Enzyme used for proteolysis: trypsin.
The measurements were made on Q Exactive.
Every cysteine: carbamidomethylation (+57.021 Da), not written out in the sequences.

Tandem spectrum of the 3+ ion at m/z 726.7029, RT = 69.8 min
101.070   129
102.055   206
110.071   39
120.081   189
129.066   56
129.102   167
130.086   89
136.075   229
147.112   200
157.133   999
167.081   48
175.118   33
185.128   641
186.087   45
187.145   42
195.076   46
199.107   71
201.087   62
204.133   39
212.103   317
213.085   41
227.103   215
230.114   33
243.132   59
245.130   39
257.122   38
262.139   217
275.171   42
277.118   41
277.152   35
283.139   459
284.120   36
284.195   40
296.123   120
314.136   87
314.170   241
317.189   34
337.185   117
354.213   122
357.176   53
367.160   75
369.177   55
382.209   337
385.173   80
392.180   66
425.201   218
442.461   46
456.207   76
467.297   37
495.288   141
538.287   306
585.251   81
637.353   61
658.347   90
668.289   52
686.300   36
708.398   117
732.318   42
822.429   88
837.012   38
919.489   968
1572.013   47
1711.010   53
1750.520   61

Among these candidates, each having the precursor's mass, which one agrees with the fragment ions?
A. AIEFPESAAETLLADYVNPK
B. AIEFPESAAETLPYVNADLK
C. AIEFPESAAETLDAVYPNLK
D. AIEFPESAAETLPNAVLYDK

Answer: D
Matched fragment ions of the b and y series: 4 for A, 5 for B, 4 for C and 10 for D.

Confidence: secure
Annotated peaks: 147.112 [y1] | 262.139 [y2] | 425.201 [y3] | 538.287 [y4] | 637.353 [y5] | 708.398 [y6] | 822.429 [y7] | 919.489 [y8] | 185.128 [b2] | 314.170 [b3] | 129.102 [y1-H2O] | 130.086 [y1-NH3] | 658.347 [y12-H2O++] | 157.133 [a2] | 186.087 [int NA] | 199.107 [int PE-CO] | 201.087 [int AE] | 212.103 [int PN] | 227.103 [int PE] | 230.114 [int SAA] | 243.132 [int IE] | 245.130 [int FP] | 277.118 [int EF] | 277.152 [int LY] | 283.139 [int PNA] | 284.195 [int AVL] | 296.123 [int PES-H2O] | 314.136 [int PES] | 382.209 [int PNAV] | 385.173 [int PESA] | 392.180 [int LYD] | 456.207 [int PESAA] | 495.288 [int PNAVL] | 585.251 [int PESAAE] | 102.055 [imm E] | 120.081 [imm F] | 136.075 [imm Y]